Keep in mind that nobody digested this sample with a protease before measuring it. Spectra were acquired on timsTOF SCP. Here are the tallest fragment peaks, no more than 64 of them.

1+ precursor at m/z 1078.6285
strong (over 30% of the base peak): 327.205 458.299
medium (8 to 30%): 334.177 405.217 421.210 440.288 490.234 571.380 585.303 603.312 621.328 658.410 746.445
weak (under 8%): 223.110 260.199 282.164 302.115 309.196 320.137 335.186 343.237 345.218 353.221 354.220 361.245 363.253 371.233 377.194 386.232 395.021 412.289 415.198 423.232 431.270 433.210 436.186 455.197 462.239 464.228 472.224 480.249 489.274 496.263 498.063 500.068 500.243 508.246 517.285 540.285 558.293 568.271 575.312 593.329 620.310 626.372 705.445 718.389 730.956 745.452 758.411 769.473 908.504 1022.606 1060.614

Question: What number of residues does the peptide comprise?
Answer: Peptide length = 10 residues.

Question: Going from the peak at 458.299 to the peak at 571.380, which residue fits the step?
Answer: The interval measures 113.081 and matches leucine or isoleucine (L/I), residue mass 113.084.

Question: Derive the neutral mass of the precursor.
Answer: It is 1077.621 Da, since (m/z − 1.00728) × 1 gives that value.

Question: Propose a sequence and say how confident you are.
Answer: GLYSSLPTKL (confidence 99%)

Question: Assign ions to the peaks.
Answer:
y2	260.199
y3	361.245
y4	458.299
y5	571.380
y6	658.410
y7	745.452
y8	908.504
b3	334.177
b4	421.210
b5	508.246
b6	621.328
b7	718.389
y3-H2O	343.237
y4-H2O	440.288
b5-H2O	490.234
b6-H2O	603.312
a5	480.249
a6	593.329
p-H2O	1060.614
internal PTK-H2O	309.196
internal PTK	327.205
b3 M+1	335.186